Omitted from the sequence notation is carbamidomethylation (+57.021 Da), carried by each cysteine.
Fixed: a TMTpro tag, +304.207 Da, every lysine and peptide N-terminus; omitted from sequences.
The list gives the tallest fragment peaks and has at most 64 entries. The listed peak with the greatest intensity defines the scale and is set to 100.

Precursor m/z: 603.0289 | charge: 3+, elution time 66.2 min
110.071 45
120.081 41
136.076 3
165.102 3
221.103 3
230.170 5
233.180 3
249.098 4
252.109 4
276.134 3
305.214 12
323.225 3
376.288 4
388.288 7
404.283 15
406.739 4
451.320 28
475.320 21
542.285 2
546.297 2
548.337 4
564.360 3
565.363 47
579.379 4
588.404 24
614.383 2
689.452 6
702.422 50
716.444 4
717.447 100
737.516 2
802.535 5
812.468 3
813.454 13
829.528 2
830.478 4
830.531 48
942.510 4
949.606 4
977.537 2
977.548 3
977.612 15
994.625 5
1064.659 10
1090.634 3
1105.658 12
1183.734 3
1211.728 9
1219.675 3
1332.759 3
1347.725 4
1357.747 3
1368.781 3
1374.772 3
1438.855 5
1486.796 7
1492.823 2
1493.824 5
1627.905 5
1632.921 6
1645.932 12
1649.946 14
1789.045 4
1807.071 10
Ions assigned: 451.32 -> y1+ +K | 565.36 -> y2+ +N | 702.42 -> y3+ +H | 830.48 -> y4+ +Q | 977.55 -> y5+ +F | 1090.63 -> y6+ +I | 1219.68 -> y7+ +E | 1332.76 -> y8+ +L | 404.28 -> b1+ +V | 475.32 -> b2+ +A | 588.40 -> b3+ +L | 717.45 -> b4+ +E | 830.53 -> b5+ +I | 1105.66 -> b7+ +FQ | 548.34 -> y2-NH3+ | 812.47 -> y4-H2O+ | 813.45 -> y4-NH3+ | 376.29 -> a1+ | 689.45 -> a4+ | 802.54 -> a5+ | 1807.07 -> precursor+ | 252.11 -> internal HN | 276.13 -> internal FQ | 110.07 -> immonium H | 120.08 -> immonium F | 305.21 -> intact tag
ID: VALEIFQHNK
Confidence: 99%
Modified residues: only the fixed ones; Calculated monoisotopic mass: 1806.0649 Da; Precursor error: -0.0 ppm; Explained intensity: 74%; Bond coverage: 9 of 9; Source protein: Mitochondrial ribosomal protein L39 (Mrpl39, A0A8I6A9P7); Residues: 222-231; Taxon: Rattus norvegicus; Observed mass: 1806.065 Da; Stretches of unproven order: none

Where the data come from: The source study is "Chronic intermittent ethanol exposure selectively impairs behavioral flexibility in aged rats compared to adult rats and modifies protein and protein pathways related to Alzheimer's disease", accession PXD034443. Taxon: Rattus norvegicus. The sample: material: hippocampus; time: aged (70 weeks old at start); tmt mix: ethanol gavage and water gavage rats; fraction: 16. Enzymatic digestion was performed using trypsin. Which instrument? Q Exactive HF.